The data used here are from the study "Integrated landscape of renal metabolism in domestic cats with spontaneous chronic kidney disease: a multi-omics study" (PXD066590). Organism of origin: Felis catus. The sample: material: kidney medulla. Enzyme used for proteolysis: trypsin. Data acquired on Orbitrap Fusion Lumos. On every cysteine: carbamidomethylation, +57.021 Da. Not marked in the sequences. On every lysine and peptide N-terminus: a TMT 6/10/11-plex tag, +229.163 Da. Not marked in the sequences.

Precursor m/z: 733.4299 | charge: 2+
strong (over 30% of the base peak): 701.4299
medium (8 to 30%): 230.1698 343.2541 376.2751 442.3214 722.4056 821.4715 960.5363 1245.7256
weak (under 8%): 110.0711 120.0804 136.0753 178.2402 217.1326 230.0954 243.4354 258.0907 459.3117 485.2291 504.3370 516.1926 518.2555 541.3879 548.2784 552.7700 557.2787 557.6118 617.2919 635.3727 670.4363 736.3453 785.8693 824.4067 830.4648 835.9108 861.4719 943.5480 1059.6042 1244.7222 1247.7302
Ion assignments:
mz,ion
376.2751,y1
343.2541,b1
442.3214,b2
541.3879,b3
670.4363,b4
830.4648,b5
943.5480,b6
459.3117,y2-CH4SO
861.4719,y5-CH4SO
960.5363,y6-CH4SO
1059.6042,y7-CH4SO
701.4299,parent-CH4SO^2
230.1698,whole tag
ID: LVVECIM(ox)K
ID confidence: highly likely
Next best: none in contention
Modified residues: oxidation on M7
Formula: C59[13C]8H118N12[15N]2O17S2
Monoisotopic mass: 1464.8450 Da
Explained intensity: 57%
Protein: Cytosolic fatty-acid binding proteins domain-containing protein (FABP4, A0ABI7W7X0)
Residues the ladder does not order: none